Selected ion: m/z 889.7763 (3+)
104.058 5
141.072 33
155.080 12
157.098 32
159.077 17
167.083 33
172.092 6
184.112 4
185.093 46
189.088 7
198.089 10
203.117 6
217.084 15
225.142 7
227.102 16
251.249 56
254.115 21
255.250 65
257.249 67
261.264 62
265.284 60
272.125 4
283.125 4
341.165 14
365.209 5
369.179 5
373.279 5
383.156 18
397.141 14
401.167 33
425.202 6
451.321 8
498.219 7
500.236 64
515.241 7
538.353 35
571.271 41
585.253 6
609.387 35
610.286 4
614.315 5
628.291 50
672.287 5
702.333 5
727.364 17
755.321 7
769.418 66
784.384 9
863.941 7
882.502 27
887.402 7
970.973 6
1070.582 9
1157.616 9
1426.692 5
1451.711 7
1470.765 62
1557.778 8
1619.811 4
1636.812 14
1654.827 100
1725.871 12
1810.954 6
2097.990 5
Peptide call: [Acetyl]-AASEVAGVGASAPSPSESSTLC[Carbamidomethyl]ASK[TMTpro]
Confidence: very high, 99%
Chemical formula: C104[13C]7H184N28[15N]2O43S; Source protein: RING finger protein 214 (Rnf214, G3IAK3); Organism: Cricetulus griseus; Neutral mass: 2666.307 Da
Identified fragments: 451.321 [y1], 538.353 [y2], 609.387 [y3], 769.418 [y4], 882.502 [y5], 1070.582 [y7], 1157.616 [y8], 1470.765 [y11], 1557.778 [y12], 1654.827 [y13], 1725.871 [y14], 970.973 [y17++], 185.093 [b2], 272.125 [b3], 401.167 [b4], 500.236 [b5], 571.271 [b6], 628.291 [b7], 727.364 [b8], 784.384 [b9], 1636.812 [y13-H2O], 167.083 [b2-H2O], 254.115 [b3-H2O], 383.156 [b4-H2O], 610.286 [b7-H2O], 157.098 [a2], 159.077 [AS internal], 189.088 [ST internal], 217.084 [SE internal], 369.179 [PSPS internal], 498.219 [PSPSE internal], 585.253 [PSPSES internal]

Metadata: Sampled organism(s): Cricetulus griseus. The sample: run type: fraction series; strain: CHO-K1 GS; material: cells; extract: tryptic peptides, high pH reversed-phase fraction; fraction: fraction 1. Proteolysis: trypsin. What were the spectra measured on? timsTOF Pro.